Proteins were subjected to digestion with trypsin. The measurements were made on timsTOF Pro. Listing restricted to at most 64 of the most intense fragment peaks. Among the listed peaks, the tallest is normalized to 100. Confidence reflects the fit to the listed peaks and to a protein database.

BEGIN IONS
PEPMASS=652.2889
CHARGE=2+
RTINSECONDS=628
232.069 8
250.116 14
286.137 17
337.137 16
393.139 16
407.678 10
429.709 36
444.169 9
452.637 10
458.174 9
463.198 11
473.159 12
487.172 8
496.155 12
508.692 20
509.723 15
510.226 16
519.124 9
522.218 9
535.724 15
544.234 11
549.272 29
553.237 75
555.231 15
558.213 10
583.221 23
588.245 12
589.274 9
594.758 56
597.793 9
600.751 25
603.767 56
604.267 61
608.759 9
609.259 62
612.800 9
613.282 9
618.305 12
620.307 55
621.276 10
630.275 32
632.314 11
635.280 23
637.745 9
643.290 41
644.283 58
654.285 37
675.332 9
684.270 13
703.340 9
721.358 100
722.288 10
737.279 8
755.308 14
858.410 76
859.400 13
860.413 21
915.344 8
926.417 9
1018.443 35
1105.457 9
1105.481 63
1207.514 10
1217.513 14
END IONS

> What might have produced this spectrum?
PTSC[Carbamidomethyl]HTAC[Carbamidomethyl]TLR - 99%

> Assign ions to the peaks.
y4+ 549.272, y5+ 620.307, y6+ 721.358, y7+ 858.410, y7++ 429.709, y8+ 1018.443, y8++ 509.723, y9+ 1105.481, y9++ 553.237, y10++ 603.767, b3+ 286.137, b5+ 583.221, b6+ 684.270, b7+ 755.308, b8+ 915.344, b8++ 458.174, b9++ 508.692, y6-H2O+ 703.340, y9-H2O++ 544.234, y10-H2O++ 594.758, a5+ 555.231, p-H2O++ 643.290, y8++ M+1 510.226, y10++ M+1 604.267

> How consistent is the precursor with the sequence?
Theoretical m/z = 652.2977, thus error = -13.5 ppm.

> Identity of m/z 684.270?
m/z 684.270 is due to b6+, that is, the first 6 residues (PTSCHT), charge 1+.